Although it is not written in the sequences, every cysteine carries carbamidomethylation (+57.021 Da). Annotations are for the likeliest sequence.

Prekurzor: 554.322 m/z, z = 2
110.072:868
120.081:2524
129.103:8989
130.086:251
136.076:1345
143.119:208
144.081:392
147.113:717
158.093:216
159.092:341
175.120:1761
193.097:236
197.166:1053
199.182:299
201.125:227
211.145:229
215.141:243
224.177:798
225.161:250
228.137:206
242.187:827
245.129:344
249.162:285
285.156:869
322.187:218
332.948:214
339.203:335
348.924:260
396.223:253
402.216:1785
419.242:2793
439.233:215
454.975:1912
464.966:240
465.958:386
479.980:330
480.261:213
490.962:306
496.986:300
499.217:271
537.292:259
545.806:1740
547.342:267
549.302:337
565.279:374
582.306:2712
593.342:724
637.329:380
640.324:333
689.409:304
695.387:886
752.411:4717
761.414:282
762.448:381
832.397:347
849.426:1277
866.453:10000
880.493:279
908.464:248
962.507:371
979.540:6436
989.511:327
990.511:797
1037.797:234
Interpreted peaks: y1 +R 175.12; y2 +F 322.19; y3 +P 419.24; y4 +Y 582.31; y5 +L 695.39; y6 +G 752.41; y7 +N 866.45; y8 +L 979.54; b2 +KL 242.19; y1-NH3 158.09; y3-NH3 402.22; y4-NH3 565.28; y7-NH3 849.43; y8-NH3 962.51; b2-H2O 224.18; b2-NH3 225.16; b3-NH3 339.20; b4-NH3 396.22; p-NH3++ 545.81; internal-LN 228.14; internal-PF 245.13; internal-LNG 285.16; immonium F 120.08; immonium Y 136.08
Hits:
1. KLNGLYPFR (0.99)
PTMs: none | Formula: C53H82N14O12 | Calculated mass: 1106.6237 Da | Protein match: Plasminogen activator inhibitor 2 (SERPINB2, P05120) | Protein's organism: Homo sapiens | Observed mass: 1106.629 Da

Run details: Species sampled: Homo sapiens. Proteins were proteolysed with trypsin. The fragments were produced by HCD.